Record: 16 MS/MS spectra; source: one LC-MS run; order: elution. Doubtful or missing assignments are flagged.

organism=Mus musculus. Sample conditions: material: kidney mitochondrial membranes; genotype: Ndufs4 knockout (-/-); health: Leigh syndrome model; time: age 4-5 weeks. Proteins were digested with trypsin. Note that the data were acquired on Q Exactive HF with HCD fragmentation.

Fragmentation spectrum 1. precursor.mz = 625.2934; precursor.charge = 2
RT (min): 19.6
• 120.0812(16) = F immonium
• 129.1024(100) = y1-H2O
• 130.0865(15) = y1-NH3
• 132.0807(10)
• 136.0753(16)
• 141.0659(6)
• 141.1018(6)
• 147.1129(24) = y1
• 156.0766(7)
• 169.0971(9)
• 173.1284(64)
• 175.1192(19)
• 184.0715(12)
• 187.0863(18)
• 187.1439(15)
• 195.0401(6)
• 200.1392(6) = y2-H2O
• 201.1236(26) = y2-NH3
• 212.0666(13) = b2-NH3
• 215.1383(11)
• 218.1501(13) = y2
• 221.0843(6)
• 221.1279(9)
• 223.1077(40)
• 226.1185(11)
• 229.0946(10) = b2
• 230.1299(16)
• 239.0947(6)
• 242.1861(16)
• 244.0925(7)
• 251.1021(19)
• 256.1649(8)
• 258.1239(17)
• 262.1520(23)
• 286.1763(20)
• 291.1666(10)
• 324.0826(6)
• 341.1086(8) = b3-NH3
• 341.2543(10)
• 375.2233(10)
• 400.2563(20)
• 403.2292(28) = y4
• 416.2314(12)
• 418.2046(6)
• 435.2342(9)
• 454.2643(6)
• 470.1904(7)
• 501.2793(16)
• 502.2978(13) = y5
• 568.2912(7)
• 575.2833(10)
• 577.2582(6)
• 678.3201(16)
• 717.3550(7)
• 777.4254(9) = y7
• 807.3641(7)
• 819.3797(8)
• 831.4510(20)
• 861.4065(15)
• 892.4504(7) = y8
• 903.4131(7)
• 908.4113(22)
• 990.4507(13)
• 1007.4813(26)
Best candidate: NNEDFQVGQAK
Assignment confidence: 99%
Molecular formula: C52H80N16O20; Bond coverage: 7 of 10; Species: Mus musculus; Neutral mass: 1248.572 Da; Residues the ladder does not order: F5-Q6, G8-Q9

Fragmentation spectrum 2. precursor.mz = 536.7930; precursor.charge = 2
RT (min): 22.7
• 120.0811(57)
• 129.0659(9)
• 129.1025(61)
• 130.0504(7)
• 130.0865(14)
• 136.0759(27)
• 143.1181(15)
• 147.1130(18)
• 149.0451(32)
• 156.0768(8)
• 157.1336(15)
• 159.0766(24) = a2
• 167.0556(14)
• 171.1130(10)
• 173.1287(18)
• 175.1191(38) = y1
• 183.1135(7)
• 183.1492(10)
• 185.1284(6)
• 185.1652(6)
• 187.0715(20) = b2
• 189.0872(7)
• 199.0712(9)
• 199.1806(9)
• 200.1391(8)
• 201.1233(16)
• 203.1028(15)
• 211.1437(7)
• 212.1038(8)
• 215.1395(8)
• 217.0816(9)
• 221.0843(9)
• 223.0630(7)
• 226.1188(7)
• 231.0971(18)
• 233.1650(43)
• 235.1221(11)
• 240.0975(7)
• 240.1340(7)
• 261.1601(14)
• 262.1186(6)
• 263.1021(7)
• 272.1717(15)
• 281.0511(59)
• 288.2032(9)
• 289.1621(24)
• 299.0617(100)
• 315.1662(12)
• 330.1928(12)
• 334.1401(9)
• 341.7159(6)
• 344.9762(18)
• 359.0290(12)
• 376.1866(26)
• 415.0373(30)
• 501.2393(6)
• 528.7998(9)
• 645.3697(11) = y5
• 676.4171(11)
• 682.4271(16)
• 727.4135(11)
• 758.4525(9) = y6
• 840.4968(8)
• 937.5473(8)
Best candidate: DAQLTLQQR
Assignment confidence: 45%
Neutral mass: 1071.571 Da

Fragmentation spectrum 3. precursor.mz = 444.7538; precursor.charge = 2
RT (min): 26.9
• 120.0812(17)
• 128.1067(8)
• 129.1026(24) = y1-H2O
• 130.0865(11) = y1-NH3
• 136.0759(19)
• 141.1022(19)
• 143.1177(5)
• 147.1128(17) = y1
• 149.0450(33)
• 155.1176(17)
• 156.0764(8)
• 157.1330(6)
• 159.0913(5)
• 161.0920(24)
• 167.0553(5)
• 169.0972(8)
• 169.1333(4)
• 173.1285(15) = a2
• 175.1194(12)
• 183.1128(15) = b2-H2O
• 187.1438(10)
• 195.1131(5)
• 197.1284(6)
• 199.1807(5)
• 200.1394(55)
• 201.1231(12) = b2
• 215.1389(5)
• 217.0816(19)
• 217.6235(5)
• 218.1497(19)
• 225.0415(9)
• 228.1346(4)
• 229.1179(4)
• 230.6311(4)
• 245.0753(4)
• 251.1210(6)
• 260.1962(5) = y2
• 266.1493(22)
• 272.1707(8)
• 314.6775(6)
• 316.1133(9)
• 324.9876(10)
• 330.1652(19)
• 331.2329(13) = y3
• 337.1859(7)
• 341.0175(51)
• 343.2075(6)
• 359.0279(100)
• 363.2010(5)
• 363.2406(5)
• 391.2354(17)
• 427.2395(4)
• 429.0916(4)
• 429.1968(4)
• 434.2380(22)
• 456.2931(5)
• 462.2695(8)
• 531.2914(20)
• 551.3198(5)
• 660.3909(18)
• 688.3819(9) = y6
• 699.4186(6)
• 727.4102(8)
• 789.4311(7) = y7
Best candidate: VTLDEAIK
Assignment confidence: 80%
Neutral mass: 887.493 Da

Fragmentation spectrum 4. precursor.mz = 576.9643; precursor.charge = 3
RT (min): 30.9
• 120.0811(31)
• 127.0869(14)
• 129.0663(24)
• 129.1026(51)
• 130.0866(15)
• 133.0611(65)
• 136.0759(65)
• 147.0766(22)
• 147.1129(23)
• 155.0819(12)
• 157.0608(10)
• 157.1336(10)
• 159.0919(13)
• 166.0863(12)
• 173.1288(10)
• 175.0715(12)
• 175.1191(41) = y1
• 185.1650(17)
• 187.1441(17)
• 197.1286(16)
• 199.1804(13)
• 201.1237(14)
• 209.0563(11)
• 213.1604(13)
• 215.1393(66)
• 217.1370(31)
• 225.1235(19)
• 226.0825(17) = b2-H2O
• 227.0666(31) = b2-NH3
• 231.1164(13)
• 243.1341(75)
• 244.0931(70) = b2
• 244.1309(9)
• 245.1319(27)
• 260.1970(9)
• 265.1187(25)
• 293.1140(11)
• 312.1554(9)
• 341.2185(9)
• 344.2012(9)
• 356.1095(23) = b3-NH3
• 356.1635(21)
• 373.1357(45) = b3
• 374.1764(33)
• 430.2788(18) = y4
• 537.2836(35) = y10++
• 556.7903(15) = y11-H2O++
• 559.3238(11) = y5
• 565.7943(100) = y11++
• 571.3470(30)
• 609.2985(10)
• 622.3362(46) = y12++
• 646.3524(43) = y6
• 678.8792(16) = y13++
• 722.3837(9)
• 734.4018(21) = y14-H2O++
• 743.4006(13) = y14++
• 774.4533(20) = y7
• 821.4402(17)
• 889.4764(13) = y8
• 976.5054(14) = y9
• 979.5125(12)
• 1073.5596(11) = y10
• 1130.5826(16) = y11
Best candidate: DQELLGPSDKSEAALR
Assignment confidence: 99%
Molecular formula: C72H121N21O28; Bond coverage: 12 of 15; Species: Mus musculus; Neutral mass: 1727.871 Da; Residues the ladder does not order: D1-Q2, A13-L15

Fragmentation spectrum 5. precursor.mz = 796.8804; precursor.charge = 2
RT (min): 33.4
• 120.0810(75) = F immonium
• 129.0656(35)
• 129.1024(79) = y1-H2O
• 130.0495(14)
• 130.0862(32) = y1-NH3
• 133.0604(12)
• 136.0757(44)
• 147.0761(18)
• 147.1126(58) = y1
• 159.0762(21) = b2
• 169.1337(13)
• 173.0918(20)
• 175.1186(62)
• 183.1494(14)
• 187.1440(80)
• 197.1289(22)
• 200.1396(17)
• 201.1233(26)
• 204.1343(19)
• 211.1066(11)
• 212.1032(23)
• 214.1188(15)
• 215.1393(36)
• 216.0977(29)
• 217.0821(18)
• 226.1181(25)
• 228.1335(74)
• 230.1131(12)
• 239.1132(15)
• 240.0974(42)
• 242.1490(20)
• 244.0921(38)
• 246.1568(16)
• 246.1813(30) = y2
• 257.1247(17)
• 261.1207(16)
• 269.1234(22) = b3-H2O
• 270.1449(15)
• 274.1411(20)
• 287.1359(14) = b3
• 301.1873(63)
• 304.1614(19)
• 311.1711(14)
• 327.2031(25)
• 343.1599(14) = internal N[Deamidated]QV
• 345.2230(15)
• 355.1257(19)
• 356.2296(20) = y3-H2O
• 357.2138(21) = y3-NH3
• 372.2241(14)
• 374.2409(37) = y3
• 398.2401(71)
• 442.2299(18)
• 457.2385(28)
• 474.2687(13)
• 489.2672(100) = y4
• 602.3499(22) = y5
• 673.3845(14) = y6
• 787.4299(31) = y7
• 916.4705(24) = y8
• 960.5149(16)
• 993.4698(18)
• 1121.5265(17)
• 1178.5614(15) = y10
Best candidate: ASQQDFENALN[Deamidated]QVK
Assignment confidence: 99%
Molecular formula: C67H105N19O26; Bond coverage: 11 of 13; Species: Mus musculus; Neutral mass: 1591.746 Da; Residues the ladder does not order: A1-S2, D5-F6

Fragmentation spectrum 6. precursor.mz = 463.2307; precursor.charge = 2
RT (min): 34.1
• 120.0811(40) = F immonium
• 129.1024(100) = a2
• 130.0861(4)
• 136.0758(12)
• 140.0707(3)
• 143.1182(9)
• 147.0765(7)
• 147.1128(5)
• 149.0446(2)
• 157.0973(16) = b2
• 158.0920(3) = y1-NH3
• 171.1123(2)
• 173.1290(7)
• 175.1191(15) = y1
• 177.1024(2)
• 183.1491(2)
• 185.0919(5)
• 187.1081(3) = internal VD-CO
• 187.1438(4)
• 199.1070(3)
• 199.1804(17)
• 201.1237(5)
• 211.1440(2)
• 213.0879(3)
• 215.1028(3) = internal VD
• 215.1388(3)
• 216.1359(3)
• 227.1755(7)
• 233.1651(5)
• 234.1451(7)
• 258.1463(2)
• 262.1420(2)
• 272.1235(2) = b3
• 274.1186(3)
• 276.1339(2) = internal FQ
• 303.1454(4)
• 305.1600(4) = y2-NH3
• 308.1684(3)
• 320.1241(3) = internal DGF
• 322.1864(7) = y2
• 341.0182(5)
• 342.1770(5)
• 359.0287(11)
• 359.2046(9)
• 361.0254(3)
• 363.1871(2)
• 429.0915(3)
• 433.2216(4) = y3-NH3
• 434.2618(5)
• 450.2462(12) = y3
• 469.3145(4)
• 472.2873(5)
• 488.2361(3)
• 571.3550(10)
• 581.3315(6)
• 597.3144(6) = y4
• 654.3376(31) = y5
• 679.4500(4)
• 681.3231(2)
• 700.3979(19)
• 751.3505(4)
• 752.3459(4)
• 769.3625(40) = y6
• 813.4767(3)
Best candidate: GVDGFQFR
Assignment confidence: 99%
Molecular formula: C42H60N12O12; Bond coverage: 6 of 7; Species: Mus musculus; Neutral mass: 924.447 Da; Residues the ladder does not order: G1-V2

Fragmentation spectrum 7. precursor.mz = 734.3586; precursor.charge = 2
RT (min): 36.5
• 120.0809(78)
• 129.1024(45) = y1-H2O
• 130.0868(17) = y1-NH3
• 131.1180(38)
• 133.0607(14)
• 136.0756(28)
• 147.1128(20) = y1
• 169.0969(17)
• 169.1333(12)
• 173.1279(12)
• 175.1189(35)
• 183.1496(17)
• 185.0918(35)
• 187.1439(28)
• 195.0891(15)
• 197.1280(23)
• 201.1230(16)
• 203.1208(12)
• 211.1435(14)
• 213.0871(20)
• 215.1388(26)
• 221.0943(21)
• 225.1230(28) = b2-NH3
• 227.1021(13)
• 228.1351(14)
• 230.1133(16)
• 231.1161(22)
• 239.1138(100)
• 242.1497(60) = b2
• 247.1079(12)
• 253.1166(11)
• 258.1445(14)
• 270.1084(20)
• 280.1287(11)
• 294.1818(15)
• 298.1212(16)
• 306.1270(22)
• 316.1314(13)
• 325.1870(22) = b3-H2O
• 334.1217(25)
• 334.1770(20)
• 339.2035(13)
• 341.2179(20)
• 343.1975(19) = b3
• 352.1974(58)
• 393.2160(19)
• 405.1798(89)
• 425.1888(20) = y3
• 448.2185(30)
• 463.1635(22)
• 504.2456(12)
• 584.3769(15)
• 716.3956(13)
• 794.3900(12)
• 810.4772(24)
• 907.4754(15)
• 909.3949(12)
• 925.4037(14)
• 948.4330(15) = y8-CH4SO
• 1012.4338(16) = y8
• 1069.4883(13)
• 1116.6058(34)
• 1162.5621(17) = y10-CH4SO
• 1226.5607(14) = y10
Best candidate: LQTLTDEEIMM[Oxidation]K
Assignment confidence: 40%
Also possible: LQTLTDEEIM[Oxidation]MK 25%
Neutral mass: 1466.703 Da

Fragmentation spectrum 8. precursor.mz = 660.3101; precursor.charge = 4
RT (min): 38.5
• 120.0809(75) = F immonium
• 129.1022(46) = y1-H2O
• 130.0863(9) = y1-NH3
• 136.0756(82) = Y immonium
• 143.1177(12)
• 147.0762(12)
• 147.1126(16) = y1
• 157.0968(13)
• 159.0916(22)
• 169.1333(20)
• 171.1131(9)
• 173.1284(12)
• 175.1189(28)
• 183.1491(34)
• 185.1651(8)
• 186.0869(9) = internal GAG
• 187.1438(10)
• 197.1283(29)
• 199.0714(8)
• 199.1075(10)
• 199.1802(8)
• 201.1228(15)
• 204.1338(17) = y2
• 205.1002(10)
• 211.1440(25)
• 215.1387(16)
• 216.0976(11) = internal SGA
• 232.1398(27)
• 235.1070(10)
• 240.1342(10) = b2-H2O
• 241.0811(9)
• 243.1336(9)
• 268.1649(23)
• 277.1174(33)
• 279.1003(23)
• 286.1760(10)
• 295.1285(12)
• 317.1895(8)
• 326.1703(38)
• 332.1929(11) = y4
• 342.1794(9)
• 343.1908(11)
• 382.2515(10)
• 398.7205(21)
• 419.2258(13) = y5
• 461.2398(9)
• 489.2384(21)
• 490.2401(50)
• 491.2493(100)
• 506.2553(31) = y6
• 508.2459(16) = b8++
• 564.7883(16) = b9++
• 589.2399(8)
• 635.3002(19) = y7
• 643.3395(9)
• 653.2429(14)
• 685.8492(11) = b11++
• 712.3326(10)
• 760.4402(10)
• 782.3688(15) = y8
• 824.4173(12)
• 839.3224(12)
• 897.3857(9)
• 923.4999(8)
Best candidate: KEIETYHNLLEGGQEDFESSGAGK
Assignment confidence: 90%
Molecular formula: C113H172N30O43; Bond coverage: 10 of 23; Species: Homo sapiens; Neutral mass: 2637.211 Da; Residues the ladder does not order: K1-N8, L10-E11, G12-D16, G21-A22

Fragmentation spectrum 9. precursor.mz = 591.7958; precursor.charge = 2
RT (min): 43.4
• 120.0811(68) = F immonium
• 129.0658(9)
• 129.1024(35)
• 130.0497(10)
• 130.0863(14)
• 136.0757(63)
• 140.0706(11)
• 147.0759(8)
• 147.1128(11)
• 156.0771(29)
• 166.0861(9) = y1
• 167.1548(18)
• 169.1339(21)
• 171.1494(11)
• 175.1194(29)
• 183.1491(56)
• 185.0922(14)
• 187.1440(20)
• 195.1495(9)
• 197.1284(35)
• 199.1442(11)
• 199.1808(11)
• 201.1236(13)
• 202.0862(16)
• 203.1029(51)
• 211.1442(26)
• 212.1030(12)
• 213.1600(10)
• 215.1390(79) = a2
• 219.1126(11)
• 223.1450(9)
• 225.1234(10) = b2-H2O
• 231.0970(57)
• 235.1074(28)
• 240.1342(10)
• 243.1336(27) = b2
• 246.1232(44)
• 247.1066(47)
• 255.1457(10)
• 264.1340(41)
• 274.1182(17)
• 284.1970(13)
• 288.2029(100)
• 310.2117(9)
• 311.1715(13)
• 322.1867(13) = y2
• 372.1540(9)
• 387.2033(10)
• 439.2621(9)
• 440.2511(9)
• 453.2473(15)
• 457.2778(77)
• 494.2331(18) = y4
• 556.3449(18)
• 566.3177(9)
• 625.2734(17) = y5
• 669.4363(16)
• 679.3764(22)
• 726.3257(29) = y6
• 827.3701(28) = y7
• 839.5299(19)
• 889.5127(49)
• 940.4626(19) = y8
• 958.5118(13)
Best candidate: ELLTTMGDRF
Assignment confidence: 95%
Molecular formula: C51H83N13O17S; Bond coverage: 7 of 9; Neutral mass: 1181.577 Da; Residues the ladder does not order: E1-L2, G7-D8

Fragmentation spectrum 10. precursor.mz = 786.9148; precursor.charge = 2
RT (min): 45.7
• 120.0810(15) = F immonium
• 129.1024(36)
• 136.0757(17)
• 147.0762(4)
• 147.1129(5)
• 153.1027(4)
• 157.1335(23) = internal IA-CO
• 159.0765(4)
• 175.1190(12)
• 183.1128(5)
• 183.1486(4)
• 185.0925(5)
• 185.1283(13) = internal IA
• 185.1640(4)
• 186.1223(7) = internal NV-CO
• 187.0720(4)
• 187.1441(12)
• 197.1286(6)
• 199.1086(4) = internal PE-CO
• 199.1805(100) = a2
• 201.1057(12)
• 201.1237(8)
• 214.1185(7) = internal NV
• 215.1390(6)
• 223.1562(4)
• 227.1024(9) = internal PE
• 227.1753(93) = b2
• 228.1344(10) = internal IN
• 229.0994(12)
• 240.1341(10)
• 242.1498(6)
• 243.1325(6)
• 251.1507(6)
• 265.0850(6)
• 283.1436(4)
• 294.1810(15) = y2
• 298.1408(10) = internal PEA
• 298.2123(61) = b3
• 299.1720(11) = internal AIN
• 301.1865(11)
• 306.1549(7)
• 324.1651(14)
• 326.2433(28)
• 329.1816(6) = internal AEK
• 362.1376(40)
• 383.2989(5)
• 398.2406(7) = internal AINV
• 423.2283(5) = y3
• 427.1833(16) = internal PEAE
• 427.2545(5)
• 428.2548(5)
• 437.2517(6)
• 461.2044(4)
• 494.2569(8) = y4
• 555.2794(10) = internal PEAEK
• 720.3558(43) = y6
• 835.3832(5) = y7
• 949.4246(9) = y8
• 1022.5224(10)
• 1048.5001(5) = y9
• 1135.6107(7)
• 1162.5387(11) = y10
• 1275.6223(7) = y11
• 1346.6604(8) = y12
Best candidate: IIAINVNDPEAEKF
Assignment confidence: 99%
Molecular formula: C71H113N17O23; Bond coverage: 10 of 13; Species: Mus musculus; Neutral mass: 1571.815 Da; Residues the ladder does not order: P9-E10, K13-F14

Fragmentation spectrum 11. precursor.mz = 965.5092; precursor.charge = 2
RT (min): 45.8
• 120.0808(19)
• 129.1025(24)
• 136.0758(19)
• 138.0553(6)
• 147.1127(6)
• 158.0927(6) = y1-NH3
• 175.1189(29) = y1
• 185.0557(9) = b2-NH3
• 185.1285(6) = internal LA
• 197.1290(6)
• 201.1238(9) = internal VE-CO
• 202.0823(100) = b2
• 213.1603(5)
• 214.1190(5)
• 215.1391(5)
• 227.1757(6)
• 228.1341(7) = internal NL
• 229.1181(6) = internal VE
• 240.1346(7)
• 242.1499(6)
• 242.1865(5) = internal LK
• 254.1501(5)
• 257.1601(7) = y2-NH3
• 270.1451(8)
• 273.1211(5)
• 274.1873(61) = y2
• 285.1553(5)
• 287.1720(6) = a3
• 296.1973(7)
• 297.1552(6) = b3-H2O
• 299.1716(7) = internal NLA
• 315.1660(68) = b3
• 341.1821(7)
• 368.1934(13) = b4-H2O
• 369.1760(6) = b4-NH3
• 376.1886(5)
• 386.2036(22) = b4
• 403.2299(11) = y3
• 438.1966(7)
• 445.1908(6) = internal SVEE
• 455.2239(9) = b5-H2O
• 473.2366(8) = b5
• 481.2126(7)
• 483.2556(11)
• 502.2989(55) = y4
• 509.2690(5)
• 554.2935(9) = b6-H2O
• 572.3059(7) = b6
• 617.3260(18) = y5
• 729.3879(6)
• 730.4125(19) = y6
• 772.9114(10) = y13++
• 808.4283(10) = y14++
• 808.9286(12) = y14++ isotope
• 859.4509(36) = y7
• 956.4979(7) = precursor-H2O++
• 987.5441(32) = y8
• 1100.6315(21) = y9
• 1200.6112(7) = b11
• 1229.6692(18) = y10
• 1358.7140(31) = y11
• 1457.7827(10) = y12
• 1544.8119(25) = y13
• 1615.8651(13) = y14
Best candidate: SNLASVEELKEIDVEVR
Assignment confidence: 99%
Molecular formula: C82H140N22O31; Bond coverage: 15 of 16; Species: Mus musculus; Neutral mass: 1929.004 Da; Residues the ladder does not order: S1-N2

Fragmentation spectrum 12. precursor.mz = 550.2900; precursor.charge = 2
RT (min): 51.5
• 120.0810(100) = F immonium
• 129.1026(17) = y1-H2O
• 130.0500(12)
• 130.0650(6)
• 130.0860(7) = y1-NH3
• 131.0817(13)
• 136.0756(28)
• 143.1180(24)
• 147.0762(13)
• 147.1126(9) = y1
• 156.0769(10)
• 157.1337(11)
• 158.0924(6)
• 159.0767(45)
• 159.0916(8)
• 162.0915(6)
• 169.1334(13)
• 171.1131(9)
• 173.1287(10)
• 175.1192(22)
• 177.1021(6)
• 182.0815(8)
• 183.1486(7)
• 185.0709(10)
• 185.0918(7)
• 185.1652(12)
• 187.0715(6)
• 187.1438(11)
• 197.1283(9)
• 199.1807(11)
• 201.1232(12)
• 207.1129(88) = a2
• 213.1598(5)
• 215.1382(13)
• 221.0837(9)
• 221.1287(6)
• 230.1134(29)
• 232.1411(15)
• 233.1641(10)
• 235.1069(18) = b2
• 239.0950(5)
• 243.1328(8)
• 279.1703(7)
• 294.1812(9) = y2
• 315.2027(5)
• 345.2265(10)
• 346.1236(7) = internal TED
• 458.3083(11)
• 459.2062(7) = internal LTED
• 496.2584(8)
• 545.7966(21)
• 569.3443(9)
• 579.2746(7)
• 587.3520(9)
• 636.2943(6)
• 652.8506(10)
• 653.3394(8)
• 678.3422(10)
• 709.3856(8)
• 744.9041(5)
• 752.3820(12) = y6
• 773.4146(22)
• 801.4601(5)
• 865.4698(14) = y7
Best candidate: SFLTEDLFK
Assignment confidence: 50%
Neutral mass: 1098.565 Da

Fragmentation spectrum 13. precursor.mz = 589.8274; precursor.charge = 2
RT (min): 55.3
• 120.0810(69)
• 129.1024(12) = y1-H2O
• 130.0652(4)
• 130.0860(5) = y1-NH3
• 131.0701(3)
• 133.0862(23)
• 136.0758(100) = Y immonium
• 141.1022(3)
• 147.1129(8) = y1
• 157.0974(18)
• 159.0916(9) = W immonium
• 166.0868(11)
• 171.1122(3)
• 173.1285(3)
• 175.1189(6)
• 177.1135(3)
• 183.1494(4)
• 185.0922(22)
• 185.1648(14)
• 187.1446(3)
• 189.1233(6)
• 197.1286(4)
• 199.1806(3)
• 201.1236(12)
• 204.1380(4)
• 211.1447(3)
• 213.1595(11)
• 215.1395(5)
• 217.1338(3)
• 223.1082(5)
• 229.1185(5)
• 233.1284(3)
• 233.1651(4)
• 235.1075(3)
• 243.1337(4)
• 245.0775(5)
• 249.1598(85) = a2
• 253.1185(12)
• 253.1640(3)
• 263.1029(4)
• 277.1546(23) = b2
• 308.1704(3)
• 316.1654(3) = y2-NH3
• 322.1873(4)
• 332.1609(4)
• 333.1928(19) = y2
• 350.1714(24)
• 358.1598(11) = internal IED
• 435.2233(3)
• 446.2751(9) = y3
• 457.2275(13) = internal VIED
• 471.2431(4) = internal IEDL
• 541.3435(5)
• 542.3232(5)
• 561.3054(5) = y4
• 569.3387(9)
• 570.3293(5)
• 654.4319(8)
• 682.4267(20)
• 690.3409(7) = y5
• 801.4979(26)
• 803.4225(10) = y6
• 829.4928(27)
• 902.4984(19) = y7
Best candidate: YIVIEDLWK
Assignment confidence: 99%
Molecular formula: C58H87N11O15; Bond coverage: 7 of 8; Species: Mus musculus; Neutral mass: 1177.640 Da; Residues the ladder does not order: Y1-I2

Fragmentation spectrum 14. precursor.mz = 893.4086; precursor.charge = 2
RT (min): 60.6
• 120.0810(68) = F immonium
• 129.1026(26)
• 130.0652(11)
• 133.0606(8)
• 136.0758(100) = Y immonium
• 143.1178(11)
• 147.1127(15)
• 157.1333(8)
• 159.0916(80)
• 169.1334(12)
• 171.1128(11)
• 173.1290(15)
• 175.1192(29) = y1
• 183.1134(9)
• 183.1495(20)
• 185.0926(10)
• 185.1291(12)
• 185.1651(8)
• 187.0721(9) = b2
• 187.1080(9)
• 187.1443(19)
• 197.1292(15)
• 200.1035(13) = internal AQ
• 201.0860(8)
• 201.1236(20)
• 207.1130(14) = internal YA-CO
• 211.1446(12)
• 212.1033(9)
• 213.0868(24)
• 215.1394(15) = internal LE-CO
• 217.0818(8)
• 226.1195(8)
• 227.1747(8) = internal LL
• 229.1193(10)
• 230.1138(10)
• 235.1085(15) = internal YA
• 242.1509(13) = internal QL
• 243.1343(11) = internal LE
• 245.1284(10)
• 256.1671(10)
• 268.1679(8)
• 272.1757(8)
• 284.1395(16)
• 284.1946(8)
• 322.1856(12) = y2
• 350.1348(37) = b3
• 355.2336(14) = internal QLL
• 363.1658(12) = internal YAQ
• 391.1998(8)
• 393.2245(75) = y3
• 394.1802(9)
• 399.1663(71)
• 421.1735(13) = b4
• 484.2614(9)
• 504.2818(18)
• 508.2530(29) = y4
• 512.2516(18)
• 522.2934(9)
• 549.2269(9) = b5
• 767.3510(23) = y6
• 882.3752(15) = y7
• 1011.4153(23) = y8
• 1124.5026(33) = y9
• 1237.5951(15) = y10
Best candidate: ADYAQLLEDMQN[Deamidated]AFR
Assignment confidence: 99%
Molecular formula: C77H116N20O27S; Bond coverage: 12 of 14; Species: Mus musculus; Neutral mass: 1784.803 Da; Residues the ladder does not order: A1-D2, M10-Q11

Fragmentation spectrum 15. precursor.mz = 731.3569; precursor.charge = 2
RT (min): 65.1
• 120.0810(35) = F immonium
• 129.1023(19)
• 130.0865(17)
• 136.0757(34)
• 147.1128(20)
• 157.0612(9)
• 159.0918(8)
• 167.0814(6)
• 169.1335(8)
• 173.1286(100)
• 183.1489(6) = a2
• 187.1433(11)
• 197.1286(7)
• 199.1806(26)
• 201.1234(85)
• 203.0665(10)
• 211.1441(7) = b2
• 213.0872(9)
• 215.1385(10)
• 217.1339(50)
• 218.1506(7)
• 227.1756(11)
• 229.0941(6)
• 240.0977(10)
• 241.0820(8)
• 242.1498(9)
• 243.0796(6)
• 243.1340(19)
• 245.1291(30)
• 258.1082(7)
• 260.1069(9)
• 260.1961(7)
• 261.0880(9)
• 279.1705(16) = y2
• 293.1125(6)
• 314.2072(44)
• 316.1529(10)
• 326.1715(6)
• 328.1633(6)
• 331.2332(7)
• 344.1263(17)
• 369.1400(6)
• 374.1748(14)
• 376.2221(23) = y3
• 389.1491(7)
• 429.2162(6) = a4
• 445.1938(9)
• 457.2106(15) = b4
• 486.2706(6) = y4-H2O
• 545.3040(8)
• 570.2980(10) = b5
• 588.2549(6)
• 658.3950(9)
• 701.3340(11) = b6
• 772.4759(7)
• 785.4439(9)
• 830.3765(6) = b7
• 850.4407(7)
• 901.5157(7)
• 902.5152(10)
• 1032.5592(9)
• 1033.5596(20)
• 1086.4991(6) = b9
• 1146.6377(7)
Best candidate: IPMDIMEQQPFL
Assignment confidence: 90%
Molecular formula: C66H104N14O19S2; Bond coverage: 7 of 11; Species: Mus musculus; Neutral mass: 1460.699 Da; Residues the ladder does not order: I1-P2, M3-D4, F11-L12

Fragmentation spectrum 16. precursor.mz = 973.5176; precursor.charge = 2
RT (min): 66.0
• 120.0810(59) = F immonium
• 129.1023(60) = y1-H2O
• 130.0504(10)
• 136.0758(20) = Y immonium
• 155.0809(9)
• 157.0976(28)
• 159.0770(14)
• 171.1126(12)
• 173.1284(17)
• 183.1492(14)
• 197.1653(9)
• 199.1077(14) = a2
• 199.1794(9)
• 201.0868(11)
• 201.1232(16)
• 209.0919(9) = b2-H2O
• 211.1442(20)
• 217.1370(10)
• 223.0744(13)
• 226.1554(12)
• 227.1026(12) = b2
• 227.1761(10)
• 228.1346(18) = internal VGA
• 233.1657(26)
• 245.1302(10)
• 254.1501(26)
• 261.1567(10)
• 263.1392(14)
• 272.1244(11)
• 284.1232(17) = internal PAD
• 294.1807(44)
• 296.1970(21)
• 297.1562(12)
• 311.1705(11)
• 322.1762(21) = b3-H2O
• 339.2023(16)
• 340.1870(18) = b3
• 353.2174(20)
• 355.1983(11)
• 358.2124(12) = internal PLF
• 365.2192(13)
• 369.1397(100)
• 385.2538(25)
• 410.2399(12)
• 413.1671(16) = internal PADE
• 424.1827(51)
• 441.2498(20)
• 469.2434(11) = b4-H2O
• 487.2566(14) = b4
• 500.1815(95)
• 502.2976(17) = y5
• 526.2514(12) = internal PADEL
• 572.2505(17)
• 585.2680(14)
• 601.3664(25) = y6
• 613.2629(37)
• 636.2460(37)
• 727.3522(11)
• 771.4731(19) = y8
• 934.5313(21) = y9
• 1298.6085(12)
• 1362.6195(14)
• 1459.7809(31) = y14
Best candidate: EPLFPADELYGIVGANLK
Assignment confidence: 90%
Molecular formula: C91H140N20O27; Bond coverage: 7 of 17; Species: Mus musculus; Neutral mass: 1945.021 Da; Residues the ladder does not order: E1-P2, P5-L9, G11-I12, G14-K18